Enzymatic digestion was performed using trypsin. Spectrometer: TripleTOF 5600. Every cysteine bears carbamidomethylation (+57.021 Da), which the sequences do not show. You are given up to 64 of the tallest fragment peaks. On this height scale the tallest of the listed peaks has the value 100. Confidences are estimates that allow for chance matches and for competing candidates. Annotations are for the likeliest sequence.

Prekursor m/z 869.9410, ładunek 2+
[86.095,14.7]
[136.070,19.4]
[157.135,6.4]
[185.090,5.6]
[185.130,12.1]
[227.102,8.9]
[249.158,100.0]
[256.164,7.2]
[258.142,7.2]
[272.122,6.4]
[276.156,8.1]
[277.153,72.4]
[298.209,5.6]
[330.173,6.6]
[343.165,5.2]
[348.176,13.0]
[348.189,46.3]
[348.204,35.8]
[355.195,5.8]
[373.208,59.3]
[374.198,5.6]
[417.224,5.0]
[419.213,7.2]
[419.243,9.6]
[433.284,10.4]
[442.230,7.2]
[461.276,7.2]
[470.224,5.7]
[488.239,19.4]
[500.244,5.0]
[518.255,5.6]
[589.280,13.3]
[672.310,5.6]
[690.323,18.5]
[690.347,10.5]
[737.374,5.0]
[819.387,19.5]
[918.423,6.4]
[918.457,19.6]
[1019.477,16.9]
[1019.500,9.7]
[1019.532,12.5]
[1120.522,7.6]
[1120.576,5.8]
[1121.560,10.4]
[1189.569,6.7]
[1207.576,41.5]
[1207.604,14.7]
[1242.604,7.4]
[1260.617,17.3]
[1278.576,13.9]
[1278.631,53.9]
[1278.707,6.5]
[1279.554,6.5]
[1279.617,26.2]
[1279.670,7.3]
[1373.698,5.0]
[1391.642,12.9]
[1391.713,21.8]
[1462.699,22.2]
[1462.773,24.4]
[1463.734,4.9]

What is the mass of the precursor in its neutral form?
M = (m/z − 1.00728) × 2 = 1737.867 Da.

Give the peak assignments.
276.156	y_2
373.208	y_3
488.239	y_4
589.280	y_5
690.323	y_6
819.387	y_7
918.457	y_8
1019.500	y_9
1120.522	y_10
1207.576	y_11
1278.631	y_12
1391.713	y_13
1462.699	y_14
277.153	b_2
348.189	b_3
461.276	b_4
1463.734	b_14
258.142	y_2-H2O
355.195	y_3-H2O
470.224	y_4-H2O
672.310	y_6-H2O
1189.569	y_11-H2O
1260.617	y_12-H2O
1373.698	y_13-H2O
249.158	a_2
433.284	a_4
157.135	int. IA-CO
185.130	int. IA
227.102	int. PE
256.164	int. AIA
86.095	immonium L/I

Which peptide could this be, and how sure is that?
YIAIASTTVETTDPEK
Match confidence: very strong

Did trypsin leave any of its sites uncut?
None present.

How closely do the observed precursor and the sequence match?
Error +0.1 ppm vs. calculated m/z 869.9409.